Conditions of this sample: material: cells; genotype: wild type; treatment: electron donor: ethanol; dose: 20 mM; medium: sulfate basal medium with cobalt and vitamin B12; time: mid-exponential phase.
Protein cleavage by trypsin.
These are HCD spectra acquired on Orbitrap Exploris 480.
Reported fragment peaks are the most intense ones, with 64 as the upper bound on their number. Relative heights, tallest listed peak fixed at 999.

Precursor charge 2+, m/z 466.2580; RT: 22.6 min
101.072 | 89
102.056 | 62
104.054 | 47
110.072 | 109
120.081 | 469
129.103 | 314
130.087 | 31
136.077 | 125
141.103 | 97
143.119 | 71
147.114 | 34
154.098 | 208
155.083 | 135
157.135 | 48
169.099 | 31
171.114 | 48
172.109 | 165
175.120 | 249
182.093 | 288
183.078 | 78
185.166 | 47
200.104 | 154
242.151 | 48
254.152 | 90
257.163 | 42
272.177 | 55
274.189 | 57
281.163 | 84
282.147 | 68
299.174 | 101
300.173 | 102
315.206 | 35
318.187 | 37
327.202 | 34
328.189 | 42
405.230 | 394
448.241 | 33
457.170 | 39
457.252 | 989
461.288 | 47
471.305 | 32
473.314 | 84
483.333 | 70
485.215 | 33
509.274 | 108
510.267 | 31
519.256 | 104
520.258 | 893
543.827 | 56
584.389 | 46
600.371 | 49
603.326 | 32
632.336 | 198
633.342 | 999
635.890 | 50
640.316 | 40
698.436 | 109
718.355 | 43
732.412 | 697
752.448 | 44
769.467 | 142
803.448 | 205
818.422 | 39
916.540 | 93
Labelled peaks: 633.342 (y_5) | 457.252 (p-H2O(2+)) | 520.258 (y_4) | 732.412 (y_6) | 405.230 (y_3) | 182.093 (b_2-H2O) | 175.120 (y_1) | 803.448 (y_7) | 172.109 (a_2) | 200.104 (b_2) | 509.274 (b_5-H2O) | 299.174 (b_3) | 101.072 (a_1) | 281.163 (b_3-H2O) | 183.078 (b_2-NH3) | 143.119 (int(AV-CO)) | 282.147 (b_3-NH3) | 274.189 (y_2) | 171.114 (int(AV)) | 104.054 (immonium M) | 328.189 (int(VLD)) | 257.163 (y_2-NH3) | 640.316 (b_6-H2O)
Candidates, best first:
- QAVLDMVR - near certain
PTMs: none
Formula: C39H70N12O12S
Monoisotopic mass: 930.4957 Da
Precursor mass error: +6.2 ppm
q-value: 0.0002
Probably co-isolated: KALGLFANLRPAK, charge 3, m/z 466.96; its peaks: 147.114 (y_1) | 315.206 (y_3) | 471.305 (y_4) | 483.333 (b_5) | 584.389 (y_5) | 698.436 (y_6) | 769.467 (y_7) | 916.540 (y_8)